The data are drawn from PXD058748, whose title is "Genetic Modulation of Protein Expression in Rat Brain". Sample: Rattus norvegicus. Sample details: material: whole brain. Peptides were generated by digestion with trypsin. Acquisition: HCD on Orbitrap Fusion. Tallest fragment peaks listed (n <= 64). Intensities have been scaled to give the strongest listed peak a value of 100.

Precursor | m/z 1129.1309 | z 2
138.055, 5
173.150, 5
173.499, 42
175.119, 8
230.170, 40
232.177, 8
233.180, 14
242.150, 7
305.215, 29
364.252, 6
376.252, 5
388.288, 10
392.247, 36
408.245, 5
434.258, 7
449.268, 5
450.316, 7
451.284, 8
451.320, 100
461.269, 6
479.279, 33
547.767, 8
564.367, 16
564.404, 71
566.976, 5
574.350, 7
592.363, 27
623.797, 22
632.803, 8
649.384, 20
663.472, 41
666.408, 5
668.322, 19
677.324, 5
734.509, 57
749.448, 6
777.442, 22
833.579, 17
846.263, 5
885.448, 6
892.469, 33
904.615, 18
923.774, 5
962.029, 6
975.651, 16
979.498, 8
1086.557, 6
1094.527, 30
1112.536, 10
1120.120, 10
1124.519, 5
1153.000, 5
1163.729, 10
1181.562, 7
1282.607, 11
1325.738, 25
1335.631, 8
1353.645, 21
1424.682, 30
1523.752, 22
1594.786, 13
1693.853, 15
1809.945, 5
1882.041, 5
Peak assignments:
| m/z | ion |
|---|---|
| 451.320 | y1 |
| 564.404 | y2 |
| 663.472 | y3 |
| 734.509 | y4 |
| 833.579 | y5 |
| 904.615 | y6 |
| 975.651 | y7 |
| 1163.729 | y9 |
| 392.247 | b1 |
| 479.279 | b2 |
| 592.363 | b3 |
| 649.384 | b4 |
| 777.442 | b5 |
| 892.469 | b6 |
| 979.498 | b7 |
| 1094.527 | b8 |
| 1181.562 | b9 |
| 1282.607 | b10 |
| 1353.645 | b11 |
| 1424.682 | b12 |
| 1523.752 | b13 |
| 1594.786 | b14 |
| 1693.853 | b15 |
| 461.269 | b2-H2O |
| 574.350 | b3-H2O |
| 1335.631 | b11-H2O |
| 364.252 | a1 |
| 451.284 | a2 |
| 564.367 | a3 |
| 749.448 | a5 |
| 1120.120 | p-H2O(2+) |
| 242.150 | internal AAV |
| 305.215 | tag ion |
Top hit: (tmtpro)-SSLGQDSDSTAAVAVLK(tmtpro) (99%)
Modifications: a TMTpro tag on the N-terminus and a TMTpro tag on K17
Mass error: +0.6 ppm
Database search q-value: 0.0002
Source protein: MIT domain-containing protein 1 (Mitd1, Q5I0J5)
Protein positions: 4-20
Observed mass: 2256.247 Da
Order taken from the database: none